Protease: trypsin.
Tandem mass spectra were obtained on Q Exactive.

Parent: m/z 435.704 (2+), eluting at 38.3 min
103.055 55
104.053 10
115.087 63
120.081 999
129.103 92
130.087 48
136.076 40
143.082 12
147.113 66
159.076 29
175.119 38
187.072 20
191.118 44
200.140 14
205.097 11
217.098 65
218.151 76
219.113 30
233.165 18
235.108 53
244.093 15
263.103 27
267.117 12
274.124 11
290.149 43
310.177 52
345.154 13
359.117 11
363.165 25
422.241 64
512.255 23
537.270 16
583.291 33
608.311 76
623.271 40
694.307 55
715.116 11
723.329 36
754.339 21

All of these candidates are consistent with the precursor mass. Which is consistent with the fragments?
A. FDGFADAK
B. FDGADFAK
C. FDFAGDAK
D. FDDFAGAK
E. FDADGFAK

Choice E, FDADGFAK.

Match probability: 0.99
Fragment annotation: imm F at 120.081; y1-H2O at 129.103; y1-NH3 at 130.087; y1 at 147.113; internal DA-CO at 159.076; internal DA at 187.072; internal FA-CO at 191.118; y2-H2O at 200.140; internal GF at 205.097; y2 at 218.151; internal FA at 219.113; a2 at 235.108; internal ADG at 244.093; b2 at 263.103; y4 at 422.241; y5 at 537.270; y6 at 608.311; y7 at 723.329